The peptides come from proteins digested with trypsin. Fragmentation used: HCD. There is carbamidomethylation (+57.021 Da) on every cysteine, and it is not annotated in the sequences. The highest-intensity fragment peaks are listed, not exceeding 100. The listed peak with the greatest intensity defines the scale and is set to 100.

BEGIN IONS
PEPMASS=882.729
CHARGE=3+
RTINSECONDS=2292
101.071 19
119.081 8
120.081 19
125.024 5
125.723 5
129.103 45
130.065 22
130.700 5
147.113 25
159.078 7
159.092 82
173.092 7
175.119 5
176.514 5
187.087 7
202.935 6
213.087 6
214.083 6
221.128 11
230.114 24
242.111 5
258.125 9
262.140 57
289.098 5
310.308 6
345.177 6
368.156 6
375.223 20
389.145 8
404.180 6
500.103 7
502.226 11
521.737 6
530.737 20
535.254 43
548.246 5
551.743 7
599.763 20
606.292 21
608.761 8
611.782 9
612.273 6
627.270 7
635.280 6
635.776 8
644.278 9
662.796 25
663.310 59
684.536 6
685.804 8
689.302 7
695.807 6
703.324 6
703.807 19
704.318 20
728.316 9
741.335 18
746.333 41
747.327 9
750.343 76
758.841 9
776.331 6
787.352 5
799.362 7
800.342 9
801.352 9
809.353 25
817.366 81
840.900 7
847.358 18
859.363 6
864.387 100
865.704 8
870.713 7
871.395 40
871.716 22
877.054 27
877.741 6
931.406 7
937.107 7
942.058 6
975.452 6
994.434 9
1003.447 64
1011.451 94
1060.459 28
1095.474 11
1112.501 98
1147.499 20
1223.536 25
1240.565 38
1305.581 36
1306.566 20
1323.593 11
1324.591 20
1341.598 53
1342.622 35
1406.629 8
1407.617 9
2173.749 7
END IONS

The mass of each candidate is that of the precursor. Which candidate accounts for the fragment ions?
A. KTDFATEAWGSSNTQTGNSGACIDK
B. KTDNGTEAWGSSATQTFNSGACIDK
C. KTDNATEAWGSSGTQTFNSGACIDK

B fits best.

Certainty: 0.99
Ions assigned: 147.113 is y1+; 262.140 is y2+; 375.223 is y3+; 535.254 is y4+; 606.292 is y5+; 663.310 is y6+; 750.343 is y7+; 864.387 is y8+; 1011.451 is y9+; 1112.501 is y10+; 1240.565 is y11+; 1341.598 is y12+; 345.177 is b3+; 173.092 is b3++; 230.114 is b4++; 746.333 is b7+; 817.366 is b8+; 1003.447 is b9+; 502.226 is b9++; 1060.459 is b10+; 530.737 is b10++; 1147.499 is b11+; 1305.581 is b13+; 1406.629 is b14+; 703.807 is b14++; 129.103 is y1-H2O+; 847.358 is y8-NH3+; 994.434 is y9-NH3+; 1095.474 is y10-NH3+; 548.246 is y10-NH3++; 1223.536 is y11-NH3+; 611.782 is y11-H2O++; 612.273 is y11-NH3++; 1323.593 is y12-H2O+; 1324.591 is y12-NH3+; 662.796 is y12-NH3++; 741.335 is y14-H2O++; 728.316 is b7-H2O+; 799.362 is b8-H2O+; 800.342 is b8-NH3+; 521.737 is b10-H2O++; 608.761 is b12-H2O++; 644.278 is b13-H2O++; 758.841 is b15-H2O++; 809.353 is b16-H2O++; 975.452 is a9+; 877.054 is parent-NH3+++; 159.078 is internal GT; 258.125 is internal AW; 289.098 is internal GAC; 101.071 is imm(Q); 120.081 is imm(F); 159.092 is imm(W); 801.352 is b8-NH3+ 13C